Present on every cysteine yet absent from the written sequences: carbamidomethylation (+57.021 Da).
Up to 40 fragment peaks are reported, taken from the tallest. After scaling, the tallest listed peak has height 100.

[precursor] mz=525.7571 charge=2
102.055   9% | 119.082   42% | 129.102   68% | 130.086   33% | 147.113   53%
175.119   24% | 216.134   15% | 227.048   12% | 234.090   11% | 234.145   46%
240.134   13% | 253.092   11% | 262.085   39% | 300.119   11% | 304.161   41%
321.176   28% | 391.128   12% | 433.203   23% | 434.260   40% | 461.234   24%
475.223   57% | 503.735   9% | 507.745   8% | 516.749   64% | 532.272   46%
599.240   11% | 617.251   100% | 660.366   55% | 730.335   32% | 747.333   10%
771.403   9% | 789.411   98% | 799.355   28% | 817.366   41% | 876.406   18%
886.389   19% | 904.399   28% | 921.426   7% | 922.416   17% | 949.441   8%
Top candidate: ERESDLSSK
Certainty: 99%
Molecular formula: C41H71N13O19 | Calculated monoisotopic mass: 1049.4989 Da | Intensity explained: 54% | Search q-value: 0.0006 | Protein match: Kinectin (KTN1, Q86UP2) | Organism: Homo sapiens
Labelled peaks:
102.055  a1
129.102  y1-H2O
130.086  y1-NH3
147.113  y1
216.134  y2-H2O
234.145  y2
321.176  y3
434.260  y4
461.234  y8 2+
516.749  precursor-H2O 2+
599.240  b5-H2O
617.251  b5
730.335  b6
799.355  b7-H2O
817.366  b7
876.406  a8
886.389  b8-H2O
904.399  b8

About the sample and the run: Sample species: Homo sapiens. Sample conditions: material: right atrium biopsy; clinical group: mitral valve regurgitation; fraction: 5. The digestion used trypsin. Acquisition: HCD on Q Exactive.